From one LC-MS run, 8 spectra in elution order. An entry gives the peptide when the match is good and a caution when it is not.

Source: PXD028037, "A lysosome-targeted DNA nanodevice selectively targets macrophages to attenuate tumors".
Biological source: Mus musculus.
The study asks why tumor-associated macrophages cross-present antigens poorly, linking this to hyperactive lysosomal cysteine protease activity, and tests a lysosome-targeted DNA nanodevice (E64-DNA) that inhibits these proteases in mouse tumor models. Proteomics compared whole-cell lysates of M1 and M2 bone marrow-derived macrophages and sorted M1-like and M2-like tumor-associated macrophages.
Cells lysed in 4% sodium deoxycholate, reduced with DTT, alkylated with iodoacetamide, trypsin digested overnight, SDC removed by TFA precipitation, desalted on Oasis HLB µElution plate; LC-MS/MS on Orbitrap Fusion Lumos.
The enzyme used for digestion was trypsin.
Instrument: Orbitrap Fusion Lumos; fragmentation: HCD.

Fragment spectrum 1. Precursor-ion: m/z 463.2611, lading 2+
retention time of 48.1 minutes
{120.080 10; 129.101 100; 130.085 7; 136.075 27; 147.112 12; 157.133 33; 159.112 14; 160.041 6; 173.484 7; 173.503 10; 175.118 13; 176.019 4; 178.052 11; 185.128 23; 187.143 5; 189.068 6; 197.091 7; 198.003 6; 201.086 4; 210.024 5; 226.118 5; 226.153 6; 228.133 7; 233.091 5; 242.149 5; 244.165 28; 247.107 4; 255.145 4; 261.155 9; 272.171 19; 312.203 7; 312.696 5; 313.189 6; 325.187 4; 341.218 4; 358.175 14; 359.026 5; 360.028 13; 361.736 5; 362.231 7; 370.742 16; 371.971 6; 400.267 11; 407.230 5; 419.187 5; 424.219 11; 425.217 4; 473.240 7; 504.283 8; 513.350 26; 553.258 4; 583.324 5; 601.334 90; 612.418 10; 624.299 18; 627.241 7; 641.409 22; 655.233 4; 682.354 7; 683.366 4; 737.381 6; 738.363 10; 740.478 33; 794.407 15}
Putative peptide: VN[Ammonia-loss]KPPYPK
Probability: 75%
Other candidates: none
Assignments: y1-H2O+ (129.101), y1-NH3+ (130.085), imm Y (136.075), y1+ (147.112), b2+ (197.091), y2-H2O+ (226.153), y2+ (244.165), b3+ (325.187), internal-PPY (358.175), y3+ (407.230), y4+ (504.283), y5+ (601.334), b6+ (682.354)

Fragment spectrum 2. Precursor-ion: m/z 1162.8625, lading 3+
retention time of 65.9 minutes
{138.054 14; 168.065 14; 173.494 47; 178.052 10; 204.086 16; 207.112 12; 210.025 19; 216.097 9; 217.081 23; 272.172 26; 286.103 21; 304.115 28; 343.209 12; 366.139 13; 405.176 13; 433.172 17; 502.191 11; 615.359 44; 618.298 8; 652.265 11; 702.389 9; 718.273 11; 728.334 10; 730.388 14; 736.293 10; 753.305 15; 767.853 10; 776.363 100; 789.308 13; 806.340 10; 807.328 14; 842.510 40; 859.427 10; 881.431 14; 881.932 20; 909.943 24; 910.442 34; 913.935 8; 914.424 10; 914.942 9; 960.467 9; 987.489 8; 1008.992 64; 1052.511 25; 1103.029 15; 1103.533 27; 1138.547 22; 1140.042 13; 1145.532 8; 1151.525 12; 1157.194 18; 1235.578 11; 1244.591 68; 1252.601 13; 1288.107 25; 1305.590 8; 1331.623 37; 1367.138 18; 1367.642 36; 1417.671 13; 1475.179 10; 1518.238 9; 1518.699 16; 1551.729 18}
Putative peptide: TDSFSNTASSPDATSPTGPLPSDQHQEDSGKAPR with an M+1 precursor
Probability: 99%
Other candidates: none
Theoretical neutral mass: 3484.5615 Da
Assignments: internal-NT (216.097), b2+ (217.081), y2+ (272.172), b3-H2O+ (286.103), b3+ (304.115), y3+ (343.209), b4-H2O+ (433.172), y6+ (615.359), y11-NH3++ (618.298), b6+ (652.265), y7+ (730.388), b7+ (753.305), y14-NH3++ (767.853), y14++ (776.363), b8-H2O+ (806.340), y8+ (859.427), y16++ (881.431), y16++ isotope (881.932), y17++ (909.943), y17++ isotope (910.442), y18++ (960.467), y9+ (987.489), y19++ (1008.992), y20++ (1052.511), y21++ (1103.029), y21++ isotope (1103.533), y22++ (1138.547), y11-NH3+ (1235.578), y24++ (1244.591), y11+ (1252.601), y25++ (1288.107), y26++ (1331.623), y27++ (1367.138), y12+ (1367.642), y28++ (1417.671), y14+ (1551.729)

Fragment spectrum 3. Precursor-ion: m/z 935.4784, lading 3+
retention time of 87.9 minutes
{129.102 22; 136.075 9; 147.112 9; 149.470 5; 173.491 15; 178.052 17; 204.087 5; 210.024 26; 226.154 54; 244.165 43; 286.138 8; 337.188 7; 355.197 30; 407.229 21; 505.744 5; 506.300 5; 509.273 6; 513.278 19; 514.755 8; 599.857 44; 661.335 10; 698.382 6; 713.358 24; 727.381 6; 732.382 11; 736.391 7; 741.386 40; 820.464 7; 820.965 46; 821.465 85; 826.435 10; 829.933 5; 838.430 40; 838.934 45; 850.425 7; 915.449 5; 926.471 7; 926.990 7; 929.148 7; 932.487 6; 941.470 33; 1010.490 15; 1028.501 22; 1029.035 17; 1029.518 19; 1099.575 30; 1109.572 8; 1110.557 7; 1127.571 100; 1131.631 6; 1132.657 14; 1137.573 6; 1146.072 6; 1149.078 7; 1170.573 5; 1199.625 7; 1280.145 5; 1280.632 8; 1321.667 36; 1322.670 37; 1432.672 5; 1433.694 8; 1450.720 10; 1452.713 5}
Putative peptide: RLQDAELDSVPKEPSSTVNTEVYPK with an M+2 precursor
Probability: 99%
Other candidates: none
Theoretical neutral mass: 2801.4083 Da
Assignments: y1-H2O+ (129.102), imm Y (136.075), y1+ (147.112), y2-H2O+ (226.154), y2+ (244.165), internal-PKE-H2O (337.188), internal-PKE (355.197), y3+ (407.229), b9-H2O++ (505.744), y4+ (506.300), b4+ (513.278), b9++ (514.755), y12++ (661.335), b6+ (713.358), b13-H2O++ (732.382), y6+ (736.391), b13++ (741.386), b7+ (826.435), y15-NH3++ (829.933), y15++ (838.430), y15++ isotope (838.934), y7+ (850.425), prec-NH3+++ (929.148), y8-NH3+ (932.487), b8+ (941.470), b9-H2O+ (1010.490), b9+ (1028.501), a10+ (1099.575), b10-H2O+ (1109.572), b10-NH3+ (1110.557), b10+ (1127.571), y10+ (1137.573), b21++ (1149.078), b23++ (1280.145), y12+ (1321.667), y12+ isotope (1322.670), y13-H2O+ (1432.672), y13-NH3+ (1433.694), y13+ (1450.720)

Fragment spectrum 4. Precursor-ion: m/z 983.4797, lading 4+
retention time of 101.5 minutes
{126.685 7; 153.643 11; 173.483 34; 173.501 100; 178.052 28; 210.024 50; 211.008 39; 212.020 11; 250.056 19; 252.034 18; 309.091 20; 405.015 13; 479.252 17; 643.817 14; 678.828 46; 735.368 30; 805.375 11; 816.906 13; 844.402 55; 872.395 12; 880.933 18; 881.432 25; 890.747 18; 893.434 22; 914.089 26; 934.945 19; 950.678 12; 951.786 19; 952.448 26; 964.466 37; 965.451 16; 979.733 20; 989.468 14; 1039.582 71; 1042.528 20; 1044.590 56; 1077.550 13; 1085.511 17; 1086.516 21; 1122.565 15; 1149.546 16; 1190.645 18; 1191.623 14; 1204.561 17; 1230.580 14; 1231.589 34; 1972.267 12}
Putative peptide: LQGHEGPVC[Carbamidomethyl]AVHAIYQSGPSEGEQHALIASAASDSTVR with an M+1 precursor
Probability: 60%
Other candidates: none
Assignments: b13++ (678.828), y7+ (735.368), b15++ (816.906), b16++ (880.933), b16++ isotope (881.432), y9+ (893.434), b26+++ (914.089), b27+++ (951.786), y10+ (964.466), b28+++ (989.468), y11+ (1077.550), y22++ (1085.511), y33+++ (1122.565), y23++ (1149.546), y12+ (1190.645)

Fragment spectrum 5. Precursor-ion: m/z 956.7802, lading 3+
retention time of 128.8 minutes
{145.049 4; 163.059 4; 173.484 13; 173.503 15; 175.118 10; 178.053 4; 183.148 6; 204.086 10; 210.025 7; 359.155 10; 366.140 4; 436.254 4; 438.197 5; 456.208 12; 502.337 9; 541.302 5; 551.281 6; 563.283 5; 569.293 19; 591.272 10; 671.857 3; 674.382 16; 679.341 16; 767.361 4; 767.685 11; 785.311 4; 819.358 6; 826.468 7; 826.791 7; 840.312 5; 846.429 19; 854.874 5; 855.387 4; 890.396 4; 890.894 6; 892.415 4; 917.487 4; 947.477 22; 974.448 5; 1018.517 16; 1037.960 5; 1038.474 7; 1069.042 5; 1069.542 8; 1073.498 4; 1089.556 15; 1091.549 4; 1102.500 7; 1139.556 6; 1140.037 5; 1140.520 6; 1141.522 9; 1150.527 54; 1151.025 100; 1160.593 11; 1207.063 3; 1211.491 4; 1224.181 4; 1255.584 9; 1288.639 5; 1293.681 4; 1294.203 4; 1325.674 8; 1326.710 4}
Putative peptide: VGDSPIPGAGAYADDTAGAAAATGDGDTLLR with a sodium ion in place of a proton (+21.982 Da); the site is not settled
Probability: 90%
Other candidates: none
Assignments: y1+ (175.118), b4+ (359.155), internal-PIPGA (436.254), b5-H2O+ (438.197), b5+ (456.208), y4+ (502.337), b6-H2O+ (551.281), b6+ (569.293), y6+ (674.382), y8+ (846.429), y19++ (892.415), y9+ (947.477), y10+ (1018.517), y22++ (1037.960), y23++ (1073.498), y11+ (1089.556), y25-H2O++ (1141.522), y25++ (1150.527), y25++ isotope (1151.025), y12+ (1160.593), y26++ (1207.063), y27++ (1255.584), y14+ (1288.639)

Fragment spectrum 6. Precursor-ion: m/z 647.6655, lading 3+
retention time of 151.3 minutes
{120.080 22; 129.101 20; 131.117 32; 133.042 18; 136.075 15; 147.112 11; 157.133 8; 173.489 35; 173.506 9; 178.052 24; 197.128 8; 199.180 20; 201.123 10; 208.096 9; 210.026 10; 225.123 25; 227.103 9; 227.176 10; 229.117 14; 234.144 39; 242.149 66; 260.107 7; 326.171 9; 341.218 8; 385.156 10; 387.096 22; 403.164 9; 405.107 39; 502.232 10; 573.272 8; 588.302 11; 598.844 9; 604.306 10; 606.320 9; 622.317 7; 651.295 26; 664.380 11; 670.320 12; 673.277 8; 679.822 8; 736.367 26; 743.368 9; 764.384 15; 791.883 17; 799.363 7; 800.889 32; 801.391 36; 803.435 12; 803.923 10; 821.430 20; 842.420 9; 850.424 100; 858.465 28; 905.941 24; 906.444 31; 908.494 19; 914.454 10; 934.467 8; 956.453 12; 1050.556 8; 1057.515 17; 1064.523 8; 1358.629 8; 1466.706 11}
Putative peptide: LQVELDSVTGLLSQSDSK with a sodium ion in place of a proton (+21.982 Da); the site is not settled
Probability: 90%
Other candidates: none
Assignments: y1-H2O+ (129.101), y1+ (147.112), internal-LL-CO (199.180), internal-VT (201.123), b2-NH3+ (225.123), internal-LL (227.176), internal-VE (229.117), y2+ (234.144), b2+ (242.149), b3+ (341.218), y6+ (651.295), y13++ (679.822), y14++ (736.367), y7+ (764.384), y15-H2O++ (791.883), y15++ (800.889), y15++ isotope (801.391), y16++ (850.424), y17-NH3++ (905.941), b8+ (906.444), y17++ (914.454), y9+ (934.467), b10+ (1064.523), y13+ (1358.629)

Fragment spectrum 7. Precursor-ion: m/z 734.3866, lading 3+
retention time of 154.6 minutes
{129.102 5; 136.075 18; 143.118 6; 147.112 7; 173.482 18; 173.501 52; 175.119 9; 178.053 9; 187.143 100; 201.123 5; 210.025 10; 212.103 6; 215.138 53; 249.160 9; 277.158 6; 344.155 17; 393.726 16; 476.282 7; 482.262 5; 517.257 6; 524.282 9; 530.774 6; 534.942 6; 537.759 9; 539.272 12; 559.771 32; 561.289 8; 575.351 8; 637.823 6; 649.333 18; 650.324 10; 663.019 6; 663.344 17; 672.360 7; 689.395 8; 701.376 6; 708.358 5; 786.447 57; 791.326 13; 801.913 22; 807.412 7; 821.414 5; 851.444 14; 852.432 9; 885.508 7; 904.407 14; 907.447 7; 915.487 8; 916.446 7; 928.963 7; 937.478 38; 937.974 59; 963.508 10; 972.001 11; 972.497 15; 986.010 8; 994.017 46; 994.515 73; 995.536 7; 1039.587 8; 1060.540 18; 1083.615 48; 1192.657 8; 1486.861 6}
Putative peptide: TLLGDVPVVADPTVPNVTVTR with a calcium ion in place of two protons (+37.947 Da) (unlocalised)
Probability: 90%
Other candidates: none
Assignments: y1+ (175.119), a2+ (187.143), internal-TV (201.123), internal-PN (212.103), b2+ (215.138), y7++ (393.726), y4+ (476.282), b5-H2O+ (482.262), y5+ (575.351), y6-NH3+ (672.360), y6+ (689.395), y7+ (786.447), y15++ (801.913), y16++ (851.444), y8+ (885.508), y18-NH3++ (928.963), y18++ (937.478), y18++ isotope (937.974), y19++ (994.017), y19++ isotope (994.515), y10+ (1083.615)

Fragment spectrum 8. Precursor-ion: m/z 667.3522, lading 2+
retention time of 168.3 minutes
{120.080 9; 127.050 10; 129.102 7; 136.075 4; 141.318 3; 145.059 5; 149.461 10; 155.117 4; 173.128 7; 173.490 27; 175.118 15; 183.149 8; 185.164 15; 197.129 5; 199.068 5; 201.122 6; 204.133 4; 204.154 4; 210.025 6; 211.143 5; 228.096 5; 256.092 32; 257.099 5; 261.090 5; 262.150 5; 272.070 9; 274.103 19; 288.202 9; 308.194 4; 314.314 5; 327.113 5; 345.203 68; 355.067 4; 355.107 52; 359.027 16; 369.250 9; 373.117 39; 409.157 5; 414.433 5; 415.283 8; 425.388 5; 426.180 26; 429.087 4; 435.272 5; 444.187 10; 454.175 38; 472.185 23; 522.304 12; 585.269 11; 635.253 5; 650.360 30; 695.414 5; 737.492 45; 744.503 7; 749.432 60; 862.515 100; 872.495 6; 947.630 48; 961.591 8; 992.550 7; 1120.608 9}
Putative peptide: C[Carbamidomethyl]Q[Ammonia-loss]TVIVQSFLR
Probability: 75%
Other candidates: none
Assignments: imm F (120.080), internal-TV-CO (173.128), y1+ (175.118), internal-TV (201.122), b2+ (272.070), y2+ (288.202), b3-H2O+ (355.107), b3+ (373.117), y3+ (435.272), b4-H2O+ (454.175), b4+ (472.185), y4+ (522.304), b5+ (585.269), y5+ (650.360), y6+ (749.432), y7+ (862.515), y8+ (961.591)